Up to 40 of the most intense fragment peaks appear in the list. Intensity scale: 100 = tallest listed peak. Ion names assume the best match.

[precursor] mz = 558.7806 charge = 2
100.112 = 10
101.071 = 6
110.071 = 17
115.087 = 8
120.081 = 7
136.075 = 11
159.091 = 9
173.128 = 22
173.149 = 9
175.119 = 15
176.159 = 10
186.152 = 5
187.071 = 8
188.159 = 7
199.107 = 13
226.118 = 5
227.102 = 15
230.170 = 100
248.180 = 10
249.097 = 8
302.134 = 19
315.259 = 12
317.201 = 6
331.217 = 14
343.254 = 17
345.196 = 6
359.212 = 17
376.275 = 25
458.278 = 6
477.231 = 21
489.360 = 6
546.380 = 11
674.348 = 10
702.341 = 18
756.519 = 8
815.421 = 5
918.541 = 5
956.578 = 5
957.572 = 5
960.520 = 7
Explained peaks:
ion	m/z
y3	302.13
b1	317.20
b2	477.23
b4	702.34
b5	815.42
y2-H2O	187.07
a4	674.35
immonium Q	101.07
whole tag	230.17
Top candidate: [TMT6plex]-SC[Carbamidomethyl]PQLPEG
ID confidence: 65%
Observed mass: 1115.547 Da

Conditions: The sample is from Equus caballus. Sample conditions: material: saliva; mixed conditions: acute abdominal disease and healthy horses with pooled internal standard. Protease for the digest: trypsin. Which instrument? Q Exactive Plus.